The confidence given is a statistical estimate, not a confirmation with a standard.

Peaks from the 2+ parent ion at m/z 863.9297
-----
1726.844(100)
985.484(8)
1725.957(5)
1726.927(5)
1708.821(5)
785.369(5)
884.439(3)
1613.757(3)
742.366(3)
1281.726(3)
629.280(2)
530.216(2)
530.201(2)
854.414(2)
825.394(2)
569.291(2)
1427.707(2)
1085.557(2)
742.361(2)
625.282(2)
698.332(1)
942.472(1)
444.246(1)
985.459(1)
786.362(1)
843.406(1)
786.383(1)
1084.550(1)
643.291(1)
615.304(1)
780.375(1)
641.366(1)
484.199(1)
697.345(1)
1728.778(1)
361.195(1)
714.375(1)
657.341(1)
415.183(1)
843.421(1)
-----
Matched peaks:
361.20 y2+
569.29 y4+
698.33 y5+
785.37 y6+
884.44 y7+
985.48 y8+
1084.55 y9+
1427.71 y12+
1613.76 y14+
415.18 b4+
530.22 b5+
643.29 b6+
742.36 b7+
843.41 b8+
942.47 b9+
625.28 b6-H2O+
825.39 b8-H2O+
1726.84 parent+
1085.56 y9+ isotope
Sequences that fit:
#1 IGEN[+0.9840]DLVTVSEHAWR 0.98
Modifications: deamidation on N4
Share of listed intensity explained: 76%
Measured neutral mass: 1725.845 Da

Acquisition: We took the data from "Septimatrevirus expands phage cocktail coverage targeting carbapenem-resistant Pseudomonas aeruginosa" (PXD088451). Proteolysis: trypsin. Recorded on timsTOF HT.